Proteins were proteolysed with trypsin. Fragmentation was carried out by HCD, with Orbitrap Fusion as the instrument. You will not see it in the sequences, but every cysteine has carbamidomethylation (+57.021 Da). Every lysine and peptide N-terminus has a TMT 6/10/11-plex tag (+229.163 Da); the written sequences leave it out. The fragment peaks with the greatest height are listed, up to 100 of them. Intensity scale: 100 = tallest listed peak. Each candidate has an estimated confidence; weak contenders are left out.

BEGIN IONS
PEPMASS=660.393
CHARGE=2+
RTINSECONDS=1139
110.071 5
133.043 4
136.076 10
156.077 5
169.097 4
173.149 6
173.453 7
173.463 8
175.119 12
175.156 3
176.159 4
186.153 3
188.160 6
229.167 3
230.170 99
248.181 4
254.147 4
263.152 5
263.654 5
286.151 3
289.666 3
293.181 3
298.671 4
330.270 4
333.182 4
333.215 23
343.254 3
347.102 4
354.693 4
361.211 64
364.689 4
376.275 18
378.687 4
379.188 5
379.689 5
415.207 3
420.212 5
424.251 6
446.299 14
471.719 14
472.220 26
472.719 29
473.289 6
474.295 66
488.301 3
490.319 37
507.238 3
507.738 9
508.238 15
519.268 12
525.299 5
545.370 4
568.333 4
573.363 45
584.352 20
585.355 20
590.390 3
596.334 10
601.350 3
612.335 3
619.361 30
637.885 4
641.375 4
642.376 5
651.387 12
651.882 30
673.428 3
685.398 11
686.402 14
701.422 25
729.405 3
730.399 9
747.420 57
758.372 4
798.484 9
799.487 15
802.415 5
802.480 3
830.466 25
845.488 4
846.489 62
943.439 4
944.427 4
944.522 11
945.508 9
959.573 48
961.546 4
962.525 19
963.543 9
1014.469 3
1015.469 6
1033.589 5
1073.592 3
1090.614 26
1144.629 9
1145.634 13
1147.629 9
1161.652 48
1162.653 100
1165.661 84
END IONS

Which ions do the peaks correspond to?
| m/z | ion |
|---|---|
| 376.275 | y1 +K |
| 490.319 | y2 +N |
| 619.361 | y3 +E |
| 747.420 | y4 +Q |
| 846.489 | y5 +V |
| 959.573 | y6 +I |
| 361.211 | b1 +M |
| 474.295 | b2 +I |
| 573.363 | b3 +V |
| 701.422 | b4 +Q |
| 830.466 | b5 +E |
| 473.289 | y2-NH3 |
| 601.350 | y3-H2O |
| 729.405 | y4-H2O |
| 730.399 | y4-NH3 |
| 333.215 | a1 |
| 446.299 | a2 |
| 545.370 | a3 |
| 673.428 | a4 |
| 651.387 | parent-H2O²⁺ |
| 651.882 | parent-NH3²⁺ |
| 230.170 | intact tag |

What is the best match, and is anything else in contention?
MIVQENK
Match probability: 0.99
Could also be: none in contention

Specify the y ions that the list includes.
y1, y2, y3, y4, y5 and y6.